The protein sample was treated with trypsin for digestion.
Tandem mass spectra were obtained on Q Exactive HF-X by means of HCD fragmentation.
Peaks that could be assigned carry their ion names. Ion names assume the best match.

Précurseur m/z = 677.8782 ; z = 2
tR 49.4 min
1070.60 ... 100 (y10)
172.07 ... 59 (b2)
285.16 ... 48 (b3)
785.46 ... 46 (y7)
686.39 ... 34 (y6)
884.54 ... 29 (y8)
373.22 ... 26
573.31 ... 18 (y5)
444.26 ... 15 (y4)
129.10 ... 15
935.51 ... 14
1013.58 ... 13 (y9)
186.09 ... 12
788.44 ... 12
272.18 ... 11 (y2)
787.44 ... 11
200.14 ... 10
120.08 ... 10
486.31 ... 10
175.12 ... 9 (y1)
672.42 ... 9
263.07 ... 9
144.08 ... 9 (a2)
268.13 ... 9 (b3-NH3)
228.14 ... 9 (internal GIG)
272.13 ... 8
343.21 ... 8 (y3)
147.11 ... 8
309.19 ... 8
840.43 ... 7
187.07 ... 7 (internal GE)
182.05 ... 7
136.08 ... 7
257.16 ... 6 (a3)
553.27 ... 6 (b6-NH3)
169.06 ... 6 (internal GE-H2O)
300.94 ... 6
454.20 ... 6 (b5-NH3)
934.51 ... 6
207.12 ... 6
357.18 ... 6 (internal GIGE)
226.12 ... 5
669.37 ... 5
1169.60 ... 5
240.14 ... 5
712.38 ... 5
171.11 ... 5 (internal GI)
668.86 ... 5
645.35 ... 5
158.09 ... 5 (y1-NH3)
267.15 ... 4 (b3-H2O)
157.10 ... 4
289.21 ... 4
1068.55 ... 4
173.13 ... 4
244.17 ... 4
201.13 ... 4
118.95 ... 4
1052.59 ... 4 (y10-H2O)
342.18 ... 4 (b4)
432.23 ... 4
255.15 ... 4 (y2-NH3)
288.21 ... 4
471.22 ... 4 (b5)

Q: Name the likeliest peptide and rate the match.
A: NGIGEVVLETAPR [firm, 99%]
Another precursor seems to contribute: GVDM[Oxidation]FDSVLPTR/2 at m/z 676.84, with b2 157.10, b3 272.13, y3 373.22, y4 486.31, y6 672.42, y7 787.44, y8 934.51